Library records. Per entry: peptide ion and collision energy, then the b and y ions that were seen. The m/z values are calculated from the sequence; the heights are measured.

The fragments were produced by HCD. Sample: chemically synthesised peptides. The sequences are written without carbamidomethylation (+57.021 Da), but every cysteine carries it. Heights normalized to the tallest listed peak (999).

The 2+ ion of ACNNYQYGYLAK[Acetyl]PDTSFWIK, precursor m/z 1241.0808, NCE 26
[993.504, 999] = y8
[1163.609, 290] = y9
[1234.647, 260] = y10
[1347.731, 190] = y11
[1567.816, 180] = y13
[623.224, 150] = b5
[781.424, 100] = y6
[1730.879, 90] = y14
[446.276, 80] = y3
[914.346, 80] = b7
[1488.658, 80] = b12
[460.161, 60] = b4
[680.377, 60] = y5
[751.283, 60] = b6
[1134.431, 60] = b9
[1247.515, 60] = b10
[1318.552, 60] = b11
[593.345, 50] = y4
[1510.794, 50] = y12
[232.075, 40] = b2
[260.197, 40] = y2
[147.113, 10] = y1
[346.118, 10] = b3
[896.451, 10] = y7
[971.368, 10] = b8

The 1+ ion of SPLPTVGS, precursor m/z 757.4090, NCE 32
[460.240, 999] = y5
[298.176, 360] = b3
[185.092, 140] = b2
[262.140, 140] = y3
[595.345, 120] = b6
[573.324, 90] = y6
[395.229, 70] = b4
[496.277, 70] = b5
[652.366, 40] = b7

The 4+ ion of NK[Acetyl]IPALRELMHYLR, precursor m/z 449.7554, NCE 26
[466.927, 999] = y11 3+
[699.887, 360] = y11 2+
[504.622, 220] = y12 3+
[285.156, 130] = b2
[651.361, 70] = y10 2+
[451.266, 60] = y3
[588.325, 40] = y4
[294.666, 30] = y4 2+
[615.842, 30] = y9 2+
[398.240, 20] = b3
[434.576, 20] = y10 3+
[561.324, 20] = y13 3+
[811.448, 20] = b13 2+

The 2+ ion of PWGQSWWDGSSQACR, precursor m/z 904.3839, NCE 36
[765.331, 999] = y7
[1066.437, 490] = y9
[880.358, 440] = y8
[284.139, 430] = b2
[1339.548, 240] = y11
[1252.516, 230] = y10
[341.161, 220] = b3
[1524.628, 190] = y13
[175.119, 160] = y1
[469.219, 120] = b4
[621.277, 100] = y5
[406.187, 90] = y3
[335.150, 80] = y2
[708.309, 70] = y6
[534.245, 50] = y4
[556.251, 40] = b5
[1467.607, 30] = y12
[742.331, 10] = b6

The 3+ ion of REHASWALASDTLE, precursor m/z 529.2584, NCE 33
[419.701, 999] = b7 2+
[148.060, 899] = y1
[476.243, 719] = b8 2+
[511.762, 519] = b9 2+
[838.395, 340] = b7
[612.791, 330] = b11 2+
[951.480, 220] = b8
[261.145, 210] = y2
[384.183, 160] = b6 2+
[1022.517, 160] = b9
[663.315, 150] = b12 2+
[555.278, 130] = b10 2+
[581.279, 90] = b5
[767.358, 90] = b6
[494.247, 80] = b4
[423.210, 60] = b3
[1224.576, 50] = b11
[291.143, 30] = b5 2+
[247.627, 20] = b4 2+
[286.151, 20] = b2
[1109.549, 20] = b10
[1325.623, 20] = b12
[212.109, 10] = b3 2+
[362.192, 10] = y3

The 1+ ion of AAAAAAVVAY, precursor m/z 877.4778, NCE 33
[427.230, 999] = b6
[356.193, 769] = b5
[526.298, 579] = b7
[285.156, 410] = b4
[214.119, 210] = b3
[625.367, 120] = b8
[143.081, 30] = b2
[253.118, 30] = y2
[182.081, 20] = y1
[696.404, 20] = b9
[352.187, 10] = y3

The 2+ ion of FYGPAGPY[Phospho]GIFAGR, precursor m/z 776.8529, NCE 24
[621.787, 999] = y12 2+
[593.272, 559] = b6
[1017.455, 340] = y9
[960.434, 170] = y8
[703.319, 120] = y13 2+
[536.250, 100] = b5
[509.231, 90] = y9 2+
[450.246, 70] = y4
[1242.567, 60] = y12
[232.140, 30] = y2
[303.178, 30] = y3
[368.160, 30] = b3
[480.721, 30] = y8 2+
[1088.492, 30] = y10
[1103.460, 30] = b10
[1185.545, 30] = y11
[311.139, 20] = b2

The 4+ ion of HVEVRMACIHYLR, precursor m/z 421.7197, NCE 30
[451.266, 999] = y3
[492.231, 559] = b8 2+
[588.325, 529] = y4
[516.271, 420] = y12 3+
[440.234, 390] = y10 3+
[294.666, 330] = y4 2+
[175.119, 310] = y1
[237.135, 260] = b2
[288.203, 250] = y2
[412.216, 170] = b7 2+
[483.248, 150] = y11 3+
[548.773, 140] = b9 2+
[366.177, 100] = b3
[724.368, 100] = y11 2+
[659.847, 80] = y10 2+
[983.455, 70] = b8
[411.871, 50] = b10 3+
[466.742, 50] = y7 2+
[532.262, 50] = y8 2+
[617.303, 50] = b10 2+
[311.177, 40] = b5 2+
[407.211, 40] = y9 3+
[701.409, 40] = y5
[755.376, 40] = b12 2+
[861.440, 40] = y6
[932.477, 40] = y7
[376.697, 30] = b6 2+
[431.224, 30] = y6 2+
[465.246, 30] = b4
[351.208, 20] = y5 2+
[610.313, 10] = y9 2+
[1096.539, 10] = b9

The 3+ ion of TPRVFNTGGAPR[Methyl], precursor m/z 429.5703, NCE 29
[471.267, 999] = y5
[414.246, 669] = y4
[286.187, 539] = y2
[715.389, 480] = b6
[601.346, 320] = b5
[572.315, 250] = y6
[357.224, 140] = y3
[358.198, 120] = b6 2+
[593.328, 120] = y11 2+
[189.135, 110] = y1
[454.277, 110] = b4
[143.597, 100] = y2 2+
[355.209, 50] = b3
[686.358, 50] = y7
[199.108, 20] = b2
[236.137, 20] = y5 2+
[286.661, 20] = y6 2+
[544.802, 20] = y10 2+
[816.436, 20] = b7

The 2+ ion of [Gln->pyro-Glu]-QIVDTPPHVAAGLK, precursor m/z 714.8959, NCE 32
[889.525, 999] = y9
[445.266, 919] = y9 2+
[792.473, 430] = y8
[324.192, 240] = b3
[540.266, 230] = b5
[439.219, 220] = b4
[495.790, 220] = y10 2+
[695.420, 210] = y7
[459.293, 200] = y5
[396.740, 190] = y8 2+
[147.113, 170] = y1
[348.214, 150] = y7 2+
[1105.600, 140] = y11
[558.361, 130] = y6
[990.573, 110] = y10
[317.218, 80] = y3
[388.255, 80] = y4
[553.304, 60] = y11 2+
[602.838, 60] = y12 2+
[225.123, 50] = b2
[260.197, 40] = y2
[1169.595, 40] = b12
[970.499, 30] = b9
[1282.679, 30] = b13
[1041.536, 20] = b10
[1112.573, 20] = b11
[1204.668, 10] = y12

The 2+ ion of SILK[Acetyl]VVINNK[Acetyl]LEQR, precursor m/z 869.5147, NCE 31
[1155.648, 999] = y9
[1254.716, 719] = y10
[1056.580, 689] = y8
[943.496, 539] = y7
[484.313, 310] = b4
[201.123, 190] = b2
[829.453, 190] = y6
[583.381, 180] = b5
[303.178, 140] = y2
[1424.822, 140] = y11
[432.220, 130] = y3
[314.207, 100] = b3
[545.304, 100] = y4
[715.410, 90] = y5
[175.119, 70] = y1
[682.450, 70] = b6
[1537.906, 40] = y12
[795.534, 10] = b7

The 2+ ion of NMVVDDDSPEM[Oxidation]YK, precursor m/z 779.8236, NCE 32
[246.091, 999] = b2
[345.159, 889] = b3
[1214.488, 390] = y10
[1115.420, 310] = y9
[683.307, 300] = y5
[770.339, 220] = y6
[1313.557, 130] = y11
[1000.393, 120] = y8
[457.212, 110] = y3
[885.366, 100] = y7
[310.176, 60] = y2
[147.113, 30] = y1
[444.228, 30] = b4
[586.254, 20] = y4